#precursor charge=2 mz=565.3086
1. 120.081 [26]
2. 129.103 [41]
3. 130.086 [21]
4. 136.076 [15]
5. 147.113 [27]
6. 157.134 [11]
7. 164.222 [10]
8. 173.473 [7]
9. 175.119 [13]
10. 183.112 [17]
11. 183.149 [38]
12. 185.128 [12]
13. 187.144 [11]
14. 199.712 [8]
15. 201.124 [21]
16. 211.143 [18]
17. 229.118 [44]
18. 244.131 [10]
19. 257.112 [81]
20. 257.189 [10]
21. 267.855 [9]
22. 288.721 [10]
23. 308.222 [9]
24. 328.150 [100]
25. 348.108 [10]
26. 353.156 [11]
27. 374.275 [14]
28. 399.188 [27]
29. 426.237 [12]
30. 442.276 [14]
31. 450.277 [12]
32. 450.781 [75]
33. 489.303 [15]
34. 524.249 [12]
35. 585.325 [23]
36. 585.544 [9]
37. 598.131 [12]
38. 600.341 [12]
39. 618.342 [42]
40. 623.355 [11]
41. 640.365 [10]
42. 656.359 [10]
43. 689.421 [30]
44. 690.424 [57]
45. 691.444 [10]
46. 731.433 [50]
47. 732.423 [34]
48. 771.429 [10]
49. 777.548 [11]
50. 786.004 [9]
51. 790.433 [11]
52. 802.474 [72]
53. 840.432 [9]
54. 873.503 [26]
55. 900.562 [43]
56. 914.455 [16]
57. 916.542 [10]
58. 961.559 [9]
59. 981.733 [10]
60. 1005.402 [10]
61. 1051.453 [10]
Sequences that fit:
* [Formyl]-DLAALEDKVK (prob. 0.80)
Neutral mass: 1128.603 Da
Peak annotations: 129.103: y(1)-H2O; 130.086: y(1)-NH3; 147.113: y(1); 229.118: a(2); 257.112: b(2); 328.150: b(3); 374.275: y(3); 399.188: b(4); 489.303: y(4); 600.341: y(5)-H2O; 618.342: y(5); 731.433: y(6); 802.474: y(7); 873.503: y(8)

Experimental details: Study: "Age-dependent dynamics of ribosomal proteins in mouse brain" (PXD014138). The sample is from Mus musculus. Protease: trypsin. The peptides were measured on Orbitrap Fusion.